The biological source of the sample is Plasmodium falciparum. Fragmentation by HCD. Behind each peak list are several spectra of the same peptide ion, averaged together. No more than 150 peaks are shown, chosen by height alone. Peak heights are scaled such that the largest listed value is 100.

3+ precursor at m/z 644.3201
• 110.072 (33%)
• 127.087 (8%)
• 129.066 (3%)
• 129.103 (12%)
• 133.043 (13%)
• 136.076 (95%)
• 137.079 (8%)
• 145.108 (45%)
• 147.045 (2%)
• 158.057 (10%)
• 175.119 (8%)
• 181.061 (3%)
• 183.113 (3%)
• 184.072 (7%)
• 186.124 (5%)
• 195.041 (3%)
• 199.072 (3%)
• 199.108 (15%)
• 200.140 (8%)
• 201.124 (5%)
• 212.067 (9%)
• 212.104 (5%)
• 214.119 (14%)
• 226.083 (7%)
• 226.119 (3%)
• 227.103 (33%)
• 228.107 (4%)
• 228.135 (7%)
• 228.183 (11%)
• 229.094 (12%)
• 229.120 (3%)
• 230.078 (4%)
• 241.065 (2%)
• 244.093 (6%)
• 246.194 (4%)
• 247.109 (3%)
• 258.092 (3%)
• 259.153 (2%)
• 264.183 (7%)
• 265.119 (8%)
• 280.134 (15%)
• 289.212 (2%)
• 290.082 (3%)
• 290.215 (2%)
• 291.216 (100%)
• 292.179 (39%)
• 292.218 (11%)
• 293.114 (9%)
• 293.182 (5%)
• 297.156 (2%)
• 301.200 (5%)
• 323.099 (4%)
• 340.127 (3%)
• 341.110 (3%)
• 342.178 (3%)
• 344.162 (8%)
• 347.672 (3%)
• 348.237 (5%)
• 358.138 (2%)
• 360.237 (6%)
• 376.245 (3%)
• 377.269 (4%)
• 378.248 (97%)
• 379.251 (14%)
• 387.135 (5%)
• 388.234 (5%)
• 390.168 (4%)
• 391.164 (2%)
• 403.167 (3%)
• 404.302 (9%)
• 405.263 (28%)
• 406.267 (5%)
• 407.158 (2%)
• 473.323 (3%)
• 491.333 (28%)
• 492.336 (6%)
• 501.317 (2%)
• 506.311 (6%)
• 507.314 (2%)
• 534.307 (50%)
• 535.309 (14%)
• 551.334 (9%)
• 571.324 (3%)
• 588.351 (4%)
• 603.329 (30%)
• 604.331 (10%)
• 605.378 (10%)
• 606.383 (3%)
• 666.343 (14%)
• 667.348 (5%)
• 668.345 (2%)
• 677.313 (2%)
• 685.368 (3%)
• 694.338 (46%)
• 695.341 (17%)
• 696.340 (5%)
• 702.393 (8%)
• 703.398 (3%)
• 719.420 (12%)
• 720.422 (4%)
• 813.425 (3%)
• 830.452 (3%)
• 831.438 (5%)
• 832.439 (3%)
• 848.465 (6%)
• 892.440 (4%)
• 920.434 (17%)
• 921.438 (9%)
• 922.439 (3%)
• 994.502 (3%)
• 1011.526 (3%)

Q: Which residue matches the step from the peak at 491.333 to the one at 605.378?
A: The peaks are 114.045 apart, matching asparagine (N) with residue mass 114.043.

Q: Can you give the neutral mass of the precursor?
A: 1929.938 Da, where the mass equals 3 times (m/z − 1.00728).

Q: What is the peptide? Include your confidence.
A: [iTRAQ4plex]-FIEC[Carbamidomethyl]PEYENNLSK[iTRAQ4plex]
Match confidence: 99%

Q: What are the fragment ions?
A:
y1 291.22
y2 378.25
y3 491.33
y4 605.38
y5 719.42
y6 848.47
y7 1011.53
b1 292.18
b2 405.26
b3 534.31
b4 694.34
b6 920.43
y2-H2O 360.24
y3-H2O 473.32
y4-NH3 588.35
y5-NH3 702.39
y6-H2O 830.45
y6-NH3 831.44
y7-NH3 994.50
a1 264.18
a2 377.27
a3 506.31
a4 666.34
a6 892.44
int(LS-H2O) 183.11
int(PE-CO) 199.11
int(NL-CO) 200.14
int(LS) 201.12
int(EN-H2O) 226.08
int(PE) 227.10
int(NL) 228.14
int(NN) 229.09
int(EN) 244.09
int(C[Carbamidomethyl]P) 258.09
int(EY-CO) 265.12
int(EC[Carbamidomethyl]) 290.08
int(EY) 293.11
int(ENN-H2O) 340.13
int(NNL) 342.18
int(ENN) 358.14
int(EC[Carbamidomethyl]P) 387.14
int(PEY) 390.17
int(IEC[Carbamidomethyl]) 403.17
int(YEN) 407.16
imm. C(cam) 133.04
imm. Y 136.08
cleaved tag 145.11
imm. Y isotope 137.08
int(PE) isotope 228.11
y1 isotope 292.22
b1 isotope 293.18
y2 isotope 379.25
b2 isotope 406.27
y3 isotope 492.34
a3 isotope 507.31
b3 isotope 535.31
y4 isotope 606.38
a4 isotope 667.35
a4 2nd isotope 668.35
b4 isotope 695.34
b4 2nd isotope 696.34
y5-NH3 isotope 703.40
y5 isotope 720.42
y6-NH3 isotope 832.44
b6 isotope 921.44
b6 2nd isotope 922.44

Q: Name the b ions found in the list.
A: b1, b2, b3, b4 and b6.

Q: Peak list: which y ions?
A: y1, y2, y3, y4, y5, y6 and y7.

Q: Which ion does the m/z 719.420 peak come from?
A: The ion observed at m/z 719.420 is y5. It represents the last 5 residues (NNLSK), charge 1+.